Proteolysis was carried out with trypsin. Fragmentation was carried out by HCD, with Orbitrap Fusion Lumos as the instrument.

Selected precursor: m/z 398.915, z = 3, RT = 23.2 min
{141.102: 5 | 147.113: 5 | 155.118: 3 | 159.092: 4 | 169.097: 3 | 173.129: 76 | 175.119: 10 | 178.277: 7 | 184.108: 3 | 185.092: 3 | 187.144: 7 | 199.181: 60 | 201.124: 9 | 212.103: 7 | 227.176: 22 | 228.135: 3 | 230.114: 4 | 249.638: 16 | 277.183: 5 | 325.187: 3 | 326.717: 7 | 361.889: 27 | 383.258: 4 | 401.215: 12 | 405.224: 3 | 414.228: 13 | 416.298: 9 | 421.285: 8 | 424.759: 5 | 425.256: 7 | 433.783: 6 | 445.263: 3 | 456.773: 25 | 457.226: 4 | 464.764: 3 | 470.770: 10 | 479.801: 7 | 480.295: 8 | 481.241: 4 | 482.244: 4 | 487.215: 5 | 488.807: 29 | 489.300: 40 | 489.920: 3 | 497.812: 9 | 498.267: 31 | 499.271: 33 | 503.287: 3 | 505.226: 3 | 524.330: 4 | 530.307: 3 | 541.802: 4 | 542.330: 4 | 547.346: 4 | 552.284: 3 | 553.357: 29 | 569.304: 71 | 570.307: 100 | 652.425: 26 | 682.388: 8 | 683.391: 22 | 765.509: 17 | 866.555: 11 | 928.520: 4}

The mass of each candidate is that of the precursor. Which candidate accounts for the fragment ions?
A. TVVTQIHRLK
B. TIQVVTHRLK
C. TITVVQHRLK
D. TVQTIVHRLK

D

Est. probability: 99%
Assignments:
a2	173.129
y8-NH3++	489.300
y4	553.357
y8-H2O++	488.807
y5	652.425
y6	765.509
y7	866.555
b2	201.124
y8++	497.812
y3	416.298
y5++	326.717
y7++	433.783
y1	147.113
y4++	277.183
y9++	547.346
y6++	383.258
Further peaks fit a co-eluting peptide: IIAPPER, charge 2, m/z 398.24; its peaks: y1 175.119, b2 227.176, y3 401.215, y4 498.267, y5 569.304, y6 682.388